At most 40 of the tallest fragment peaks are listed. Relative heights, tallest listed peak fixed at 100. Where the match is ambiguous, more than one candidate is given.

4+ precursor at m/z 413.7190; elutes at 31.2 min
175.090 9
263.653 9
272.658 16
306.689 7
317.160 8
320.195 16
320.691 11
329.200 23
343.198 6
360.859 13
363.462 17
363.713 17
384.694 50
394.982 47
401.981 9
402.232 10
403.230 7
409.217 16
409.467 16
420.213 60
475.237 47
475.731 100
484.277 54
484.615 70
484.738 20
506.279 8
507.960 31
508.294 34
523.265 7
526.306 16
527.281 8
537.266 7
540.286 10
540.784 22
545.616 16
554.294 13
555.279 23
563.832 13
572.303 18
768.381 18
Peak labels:
475.731,y8-NH3^2
420.213,y7^2
384.694,y6^2
475.237,y8-H2O^2
555.279,b5-NH3
540.784,y9^2
572.303,b5
768.381,y6
409.217,prec-H2O^4
409.467,prec-NH3^4
554.294,b5-H2O
360.859,y9^3
540.286,y4
523.265,y4-NH3
403.230,y3
343.198,b6^2
Peptide candidates:
1. QKDSLLQAPMHIDR - fairly confident
Calculated mass: 1650.8512 Da; Precursor error: -2.6 ppm; Explained intensity: 47%

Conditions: Conditions of this sample: run type: standard. Fragmentation by HCD. Sample: chemically synthesised peptides.